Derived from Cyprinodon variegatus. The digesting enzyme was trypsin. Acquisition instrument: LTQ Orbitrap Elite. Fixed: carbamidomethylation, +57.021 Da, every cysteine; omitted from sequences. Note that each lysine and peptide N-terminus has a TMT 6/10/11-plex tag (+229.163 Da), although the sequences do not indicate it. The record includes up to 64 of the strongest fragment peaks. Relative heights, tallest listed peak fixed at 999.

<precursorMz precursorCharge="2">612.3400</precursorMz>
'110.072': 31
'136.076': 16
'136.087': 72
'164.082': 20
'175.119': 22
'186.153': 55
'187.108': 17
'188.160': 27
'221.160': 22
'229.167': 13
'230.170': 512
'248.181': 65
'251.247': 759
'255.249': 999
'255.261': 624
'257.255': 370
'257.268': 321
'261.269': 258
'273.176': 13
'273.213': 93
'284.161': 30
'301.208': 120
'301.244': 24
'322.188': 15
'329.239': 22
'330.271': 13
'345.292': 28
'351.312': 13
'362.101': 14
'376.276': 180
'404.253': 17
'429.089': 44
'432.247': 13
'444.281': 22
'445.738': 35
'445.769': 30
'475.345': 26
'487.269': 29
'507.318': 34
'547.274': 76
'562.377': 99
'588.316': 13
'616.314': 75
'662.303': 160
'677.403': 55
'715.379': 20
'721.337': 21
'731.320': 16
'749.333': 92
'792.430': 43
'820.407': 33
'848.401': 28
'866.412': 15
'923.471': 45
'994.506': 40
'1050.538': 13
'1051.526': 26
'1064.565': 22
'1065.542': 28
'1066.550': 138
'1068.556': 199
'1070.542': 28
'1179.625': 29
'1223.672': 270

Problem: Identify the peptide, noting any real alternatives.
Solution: AMDDSVK
Reliability: confident

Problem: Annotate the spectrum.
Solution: 376.28 y1; 475.35 y2; 562.38 y3; 677.40 y4; 792.43 y5; 923.47 y6; 301.21 b1; 432.25 b2; 547.27 b3; 662.30 b4; 749.33 b5; 848.40 b6; 731.32 b5-H2O; 273.21 a1; 404.25 a2; 721.34 a5; 820.41 a6; 1223.67 precursor; 230.17 cleaved tag

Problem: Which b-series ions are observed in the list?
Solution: b1, b2, b3, b4, b5 and b6.

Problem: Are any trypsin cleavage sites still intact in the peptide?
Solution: The peptide contains none.

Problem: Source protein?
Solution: Sorting nexin 9b (A0A3Q2EK36), residues 442 to 448 (other genes whose proteins hold it: 3).

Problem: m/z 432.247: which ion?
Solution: At m/z 432.247 the ion is b2, which denotes the first 2 residues (AM), charge 1+.